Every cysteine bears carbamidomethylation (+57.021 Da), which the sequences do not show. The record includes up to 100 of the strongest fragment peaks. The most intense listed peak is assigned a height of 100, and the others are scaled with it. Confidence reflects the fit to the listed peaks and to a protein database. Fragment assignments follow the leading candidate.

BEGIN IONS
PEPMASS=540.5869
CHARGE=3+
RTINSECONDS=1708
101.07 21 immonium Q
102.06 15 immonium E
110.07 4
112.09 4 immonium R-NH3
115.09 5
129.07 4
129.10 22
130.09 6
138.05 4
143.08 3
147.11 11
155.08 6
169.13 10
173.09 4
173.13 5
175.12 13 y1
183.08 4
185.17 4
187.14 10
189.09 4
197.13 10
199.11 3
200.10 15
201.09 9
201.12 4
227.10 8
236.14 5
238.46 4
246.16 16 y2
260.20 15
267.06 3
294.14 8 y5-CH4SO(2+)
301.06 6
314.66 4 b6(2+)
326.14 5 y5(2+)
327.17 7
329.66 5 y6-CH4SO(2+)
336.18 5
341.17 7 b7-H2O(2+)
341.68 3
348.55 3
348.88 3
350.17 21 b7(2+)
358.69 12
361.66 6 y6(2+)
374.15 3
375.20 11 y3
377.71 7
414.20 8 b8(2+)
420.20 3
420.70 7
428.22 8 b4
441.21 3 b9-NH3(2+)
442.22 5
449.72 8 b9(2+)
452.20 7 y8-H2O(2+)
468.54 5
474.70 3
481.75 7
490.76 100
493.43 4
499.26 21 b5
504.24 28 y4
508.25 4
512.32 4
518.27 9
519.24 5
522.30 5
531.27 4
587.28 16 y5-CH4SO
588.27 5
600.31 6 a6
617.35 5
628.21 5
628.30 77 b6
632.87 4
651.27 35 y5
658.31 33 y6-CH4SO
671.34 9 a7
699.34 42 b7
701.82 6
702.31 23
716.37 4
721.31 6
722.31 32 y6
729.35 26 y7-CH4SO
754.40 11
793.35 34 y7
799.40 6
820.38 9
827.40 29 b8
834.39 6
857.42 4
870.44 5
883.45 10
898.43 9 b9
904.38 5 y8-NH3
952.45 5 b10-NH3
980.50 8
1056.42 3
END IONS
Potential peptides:
  ARAEAEAQAAM[Oxidation]EEAR, probability 99%
Modifications: oxidation on M11; Formula: C63H106N22O26S; Error: +1.2 ppm; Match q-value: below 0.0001; Source protein: NAD(P)-binding domain-containing protein (AXG93_960s1210, A0A176VIE5); Protein's organism: Marchantia polymorpha; Precursor neutral mass: 1618.739 Da; Residues whose order the peaks leave open: A1-E4

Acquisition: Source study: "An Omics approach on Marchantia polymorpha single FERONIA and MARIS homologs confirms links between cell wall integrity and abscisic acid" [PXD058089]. Source organism: Marchantia polymorpha. Sample details: run type: fraction series; material: thallus with rhizoids; pooled conditions: Tak-1, Tak-2, Mpfer-1, Mpmri-1; extract: strong cation exchange fractionation; fraction: SCX fraction 8. Proteins were cut into peptides with trypsin. Tandem mass spectra were obtained on Q Exactive Plus by means of HCD fragmentation.